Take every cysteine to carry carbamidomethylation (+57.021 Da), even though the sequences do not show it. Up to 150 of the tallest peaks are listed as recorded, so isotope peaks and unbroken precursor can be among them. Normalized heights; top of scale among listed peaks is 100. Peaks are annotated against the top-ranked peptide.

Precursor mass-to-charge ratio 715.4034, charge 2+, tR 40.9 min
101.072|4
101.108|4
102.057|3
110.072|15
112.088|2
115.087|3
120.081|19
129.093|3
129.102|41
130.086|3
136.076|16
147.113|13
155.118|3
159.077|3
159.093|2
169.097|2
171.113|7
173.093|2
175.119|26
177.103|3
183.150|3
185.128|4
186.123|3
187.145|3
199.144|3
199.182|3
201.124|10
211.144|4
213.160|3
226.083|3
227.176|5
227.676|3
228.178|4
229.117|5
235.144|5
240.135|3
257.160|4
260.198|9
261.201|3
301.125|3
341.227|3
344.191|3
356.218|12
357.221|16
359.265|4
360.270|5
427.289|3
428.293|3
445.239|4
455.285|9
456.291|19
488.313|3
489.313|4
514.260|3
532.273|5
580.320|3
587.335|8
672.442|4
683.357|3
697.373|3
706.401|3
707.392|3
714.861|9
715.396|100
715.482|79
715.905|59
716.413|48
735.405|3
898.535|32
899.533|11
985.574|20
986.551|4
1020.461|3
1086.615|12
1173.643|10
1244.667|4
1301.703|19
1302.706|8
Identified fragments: y1 at 175.119, y4 at 488.313, y6 at 672.442, y8 at 898.535, y9 at 985.574, y10 at 1086.615, y11 at 1173.643, y11^2 at 587.335, y12 at 1244.667, y13 at 1301.703, b2 at 186.123, b3 at 257.160, b4 at 344.191, b5 at 445.239, b6 at 532.273, b2-NH3 at 169.097, b3-NH3 at 240.135, b6-H2O at 514.260, a1 at 101.108, precursor-H2O^2 at 706.401, internal-LTLV at 427.289, immonium R-NH3 at 112.088, y8 isotope at 899.533, y13 isotope at 1302.706
Possible identities:
- KGASTSPEALTLVR (almost certain, 99%)
Mods: none | Formula: C61H108N18O21 | Precursor mass error: -1.0 ppm | Share of listed intensity explained: 25% | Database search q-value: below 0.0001 | From protein: Coenzyme A biosynthesis bifunctional protein CoaBC (coaBC, Q1D455) | Residues: 295-308 | Organism: Myxococcus xanthus | Order taken from the database: P7-E8, A9-L10, T11-V13

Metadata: Taxon: Myxococcus xanthus DK 1622. The sample: strain: DK1622 derivative. Digestion: trypsin. Measured on Q Exactive.